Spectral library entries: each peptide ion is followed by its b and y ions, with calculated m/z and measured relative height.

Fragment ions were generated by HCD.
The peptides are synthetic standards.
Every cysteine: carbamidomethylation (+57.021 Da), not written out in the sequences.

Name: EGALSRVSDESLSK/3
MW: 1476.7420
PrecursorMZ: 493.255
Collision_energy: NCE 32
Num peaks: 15
147.113 7 y1
187.071 2 b2
234.145 18 y2
258.108 1 b3
347.229 4 y3
434.261 9 y4
510.770 9 y9++
554.286 100 y10++
563.304 9 y5
610.828 31 y11++
646.346 11 y12++
674.857 9 y13++
678.330 6 y6
765.362 8 y7
864.431 2 y8

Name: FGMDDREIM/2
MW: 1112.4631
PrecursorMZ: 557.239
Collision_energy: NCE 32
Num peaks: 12
150.058 24 y1
205.097 26 b2
263.142 3 y2
426.171 3 b7++
548.286 10 y4
663.313 31 y5
722.293 3 b6
778.340 54 y6
851.335 28 b7
909.380 43 y7
964.419 12 b8
966.402 100 y8

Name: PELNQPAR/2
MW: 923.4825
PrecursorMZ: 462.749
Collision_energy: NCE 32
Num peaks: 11
175.119 12 y1
227.103 68 b2
246.156 2 y2
340.187 10 b3
343.209 33 y3
454.230 14 b4
471.267 17 y4
582.288 4 b5
585.310 49 y5
698.394 100 y6
827.437 66 y7

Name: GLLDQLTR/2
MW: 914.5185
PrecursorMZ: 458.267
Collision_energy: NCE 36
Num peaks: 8
171.113 21 b2
175.119 23 y1
276.167 14 y2
284.197 2 b3
389.251 19 y3
517.309 66 y4
632.336 100 y5
745.420 66 y6

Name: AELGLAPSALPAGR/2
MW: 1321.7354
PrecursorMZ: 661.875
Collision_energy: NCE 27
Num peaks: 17
201.087 9 b2
314.171 4 b3
371.193 9 b4
384.722 7 y8++
400.230 10 y4
420.240 3 y9++
484.277 8 b5
513.314 2 y5
555.314 11 b6
561.835 3 y12++
584.352 2 y6
671.383 3 y7
768.436 100 y8
839.473 32 y9
952.557 5 y10
1009.579 10 y11
1122.663 2 y12

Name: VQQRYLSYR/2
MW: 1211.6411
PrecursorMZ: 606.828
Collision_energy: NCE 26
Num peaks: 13
175.119 97 y1
228.134 50 b2
338.182 20 y2
425.214 26 y3
429.235 15 y6++
493.264 27 y7++
512.294 18 b4
538.298 19 y4
675.357 14 b5
701.362 57 y5
788.441 42 b6
875.473 50 b7
1038.537 100 b8

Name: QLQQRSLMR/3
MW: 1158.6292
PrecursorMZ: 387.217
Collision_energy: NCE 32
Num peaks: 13
175.119 71 y1
306.159 40 y2
331.692 28 y5++
371.204 12 b6++
395.721 61 y6++
419.243 21 y3
427.746 3 b7++
459.751 100 y7++
493.266 2 b8++
506.276 42 y4
516.293 33 y8++
662.377 13 y5
741.400 67 b6

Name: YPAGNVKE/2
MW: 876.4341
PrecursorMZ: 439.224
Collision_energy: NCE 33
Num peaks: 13
148.060 19 y1
261.123 13 b2
276.155 35 y2
332.160 3 b3
357.693 100 y7++
375.224 6 y3
389.182 1 b4
489.267 3 y4
503.225 7 b5
546.288 29 y5
602.293 6 b6
617.325 63 y6
714.378 48 y7

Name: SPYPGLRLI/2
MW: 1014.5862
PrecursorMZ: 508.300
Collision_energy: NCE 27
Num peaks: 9
185.092 23 b2
334.726 24 y6++
348.155 17 b3
416.258 16 y7++
445.208 1 b4
464.784 5 y8++
571.393 10 y5
668.445 100 y6
831.509 18 y7

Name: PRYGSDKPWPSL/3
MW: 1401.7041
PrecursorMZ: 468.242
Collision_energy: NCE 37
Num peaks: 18
132.102 36 y1
209.116 1 b3++
219.134 15 y2
237.627 1 b4++
254.161 20 b2
281.143 2 b5++
316.187 11 y3
338.656 5 b6++
402.704 6 b7++
417.224 2 b3
451.230 21 b8++
474.246 9 b4
544.270 21 b9++
561.278 10 b5
676.305 100 b6
804.400 34 b7
901.453 5 b8
1087.532 2 b9